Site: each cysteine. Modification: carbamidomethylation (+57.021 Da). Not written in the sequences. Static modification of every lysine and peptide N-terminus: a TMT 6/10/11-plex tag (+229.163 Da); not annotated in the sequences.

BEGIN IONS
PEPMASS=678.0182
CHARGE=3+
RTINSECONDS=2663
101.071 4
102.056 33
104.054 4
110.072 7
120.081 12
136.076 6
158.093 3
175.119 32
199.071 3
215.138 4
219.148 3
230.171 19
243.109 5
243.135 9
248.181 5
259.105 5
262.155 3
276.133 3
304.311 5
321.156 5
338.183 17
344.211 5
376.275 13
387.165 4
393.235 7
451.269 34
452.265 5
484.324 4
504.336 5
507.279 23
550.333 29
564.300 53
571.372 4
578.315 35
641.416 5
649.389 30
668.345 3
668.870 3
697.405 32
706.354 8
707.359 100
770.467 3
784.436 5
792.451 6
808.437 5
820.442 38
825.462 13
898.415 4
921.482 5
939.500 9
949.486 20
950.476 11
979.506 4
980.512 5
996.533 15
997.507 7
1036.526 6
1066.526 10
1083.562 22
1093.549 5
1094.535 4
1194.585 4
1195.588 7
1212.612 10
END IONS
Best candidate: YNAELESGNQFVLYR, probability 99%
Mods: only the fixed ones; Chemical formula: C89[13C]4H139N22[15N]O28; Calculated monoisotopic mass: 2031.0264 Da; Matched intensity: 74%; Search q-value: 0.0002; Observed mass: 2031.033 Da
Annotation: y1 175.119, y2 338.183, y3 451.269, y4 550.333, y5 697.405, y6 825.462, y7 939.500, y8 996.533, y9 1083.562, y10 1212.612, b1 393.235, b2 507.279, b3 578.315, b4 707.359, b5 820.442, b6 949.486, b7 1036.526, b8 1093.549, y1-NH3 158.093, y2-NH3 321.156, y6-NH3 808.437, y8-NH3 979.506, y9-NH3 1066.526, y10-H2O 1194.585, y10-NH3 1195.588, a5 792.451, internal-EL-CO 215.138, internal-NQ 243.109, internal-EL 243.135, internal-SGN 259.105, internal-QF 276.133, internal-SGNQ 387.165, immonium Q 101.071, immonium E 102.056, immonium F 120.081, immonium Y 136.076, cleaved tag 230.171, y8-NH3 isotope 980.512

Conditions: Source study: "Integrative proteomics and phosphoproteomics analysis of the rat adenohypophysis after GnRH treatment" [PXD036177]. Sample source (organism): Rattus norvegicus. Sample details: material: adenohypophysis; multiplexed conditions: negative control and GnRH (gonadorelin) treated. Digestion protease: trypsin. MS instrument: Q Exactive HF | fragmentation: HCD.